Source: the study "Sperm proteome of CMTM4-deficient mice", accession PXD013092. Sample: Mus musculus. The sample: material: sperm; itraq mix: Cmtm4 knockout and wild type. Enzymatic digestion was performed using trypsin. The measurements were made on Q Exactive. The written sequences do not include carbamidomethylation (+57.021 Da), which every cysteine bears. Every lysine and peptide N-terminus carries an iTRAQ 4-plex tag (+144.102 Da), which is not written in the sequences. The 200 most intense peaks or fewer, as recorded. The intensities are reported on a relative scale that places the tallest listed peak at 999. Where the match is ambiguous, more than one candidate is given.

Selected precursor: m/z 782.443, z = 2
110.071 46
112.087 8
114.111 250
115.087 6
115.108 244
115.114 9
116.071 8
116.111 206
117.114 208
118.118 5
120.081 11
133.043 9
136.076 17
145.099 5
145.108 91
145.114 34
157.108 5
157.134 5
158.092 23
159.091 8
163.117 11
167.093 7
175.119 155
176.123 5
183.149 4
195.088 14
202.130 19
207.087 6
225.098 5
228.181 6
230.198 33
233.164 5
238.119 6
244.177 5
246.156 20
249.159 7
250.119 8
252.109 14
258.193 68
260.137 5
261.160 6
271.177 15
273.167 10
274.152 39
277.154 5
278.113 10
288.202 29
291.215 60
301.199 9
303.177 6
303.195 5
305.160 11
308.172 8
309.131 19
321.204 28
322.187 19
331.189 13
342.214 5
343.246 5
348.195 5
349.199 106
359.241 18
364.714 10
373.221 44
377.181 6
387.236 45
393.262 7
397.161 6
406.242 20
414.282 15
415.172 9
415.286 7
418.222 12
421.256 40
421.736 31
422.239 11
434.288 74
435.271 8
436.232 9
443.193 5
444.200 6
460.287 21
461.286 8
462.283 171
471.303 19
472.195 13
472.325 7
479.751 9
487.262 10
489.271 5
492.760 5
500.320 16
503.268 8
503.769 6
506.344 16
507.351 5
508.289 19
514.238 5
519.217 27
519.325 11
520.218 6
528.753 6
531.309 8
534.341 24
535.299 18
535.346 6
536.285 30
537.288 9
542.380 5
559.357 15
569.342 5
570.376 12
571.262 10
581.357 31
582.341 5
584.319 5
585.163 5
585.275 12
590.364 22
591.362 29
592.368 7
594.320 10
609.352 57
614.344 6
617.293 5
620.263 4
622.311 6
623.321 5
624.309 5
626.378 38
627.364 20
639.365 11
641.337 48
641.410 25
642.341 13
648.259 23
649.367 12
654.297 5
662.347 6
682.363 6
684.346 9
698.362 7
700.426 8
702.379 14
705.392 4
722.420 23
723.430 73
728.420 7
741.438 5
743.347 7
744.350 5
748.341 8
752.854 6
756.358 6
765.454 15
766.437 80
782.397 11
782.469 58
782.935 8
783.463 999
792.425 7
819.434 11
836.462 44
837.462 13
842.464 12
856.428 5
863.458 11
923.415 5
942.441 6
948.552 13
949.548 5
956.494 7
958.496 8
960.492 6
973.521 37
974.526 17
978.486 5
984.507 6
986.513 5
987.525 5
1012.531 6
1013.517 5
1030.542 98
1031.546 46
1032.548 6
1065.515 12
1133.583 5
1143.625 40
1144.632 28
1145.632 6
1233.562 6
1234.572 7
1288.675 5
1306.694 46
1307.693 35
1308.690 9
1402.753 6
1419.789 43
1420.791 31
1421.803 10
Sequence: LYLGHNYVTAIR 99%
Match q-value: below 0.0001 | Measured neutral mass: 1562.871 Da | Residues whose order the peaks leave open: none
Fragment annotation: tag reporter at 114.111, tag reporter at 115.108, tag reporter at 117.114, tag reporter at 116.111, y1 at 175.119, y9 at 1030.542, cleaved tag at 145.108, b1 at 258.193, imm H at 110.071, y11 at 1306.694, y9 isotope at 1031.546, y7 at 836.462, b2 at 421.256, y10 at 1143.625, y8 at 973.521, y11 isotope at 1307.693, a1 at 230.198, b6++ at 421.736, b4 at 591.362, y2 at 288.202, y10 isotope at 1144.632, b3 at 534.341, y6 at 722.420, y1-NH3 at 158.092, y4 at 460.287, int(GHN) at 309.131, y3 at 359.241, y8 isotope at 974.526, imm Y at 136.076, a3 at 506.344, y5 at 559.357, y2-NH3 at 271.177, y7 isotope at 837.462, int(GHNY) at 472.195, b6 at 842.464, y7-NH3 at 819.434, b6++ isotope at 422.239, y8++ at 487.262, b9-H2O++ at 594.320, y11 2nd isotope at 1308.690, tag reporter at 115.114, int(HNY) at 415.172, imm R-NH3 at 112.087, int(LGH) at 308.172, a5 at 700.426, b7++ at 503.268, y4 isotope at 461.286, b5 at 728.420, b4 isotope at 592.368, y8-NH3 at 956.494, a2 at 393.262, b7++ isotope at 503.769, y9 2nd isotope at 1032.548, y10 2nd isotope at 1145.632, b3 isotope at 535.346, y9-H2O at 1012.531, int(NYV) at 377.181, y1 isotope at 176.123, b7-H2O at 987.525, y9-NH3 at 1013.517, tag reporter isotope at 118.118, y11-H2O at 1288.675, a3 isotope at 507.351, y3-NH3 at 342.214, int(HNYV) at 514.238, y1-H2O at 157.108, y6-NH3 at 705.392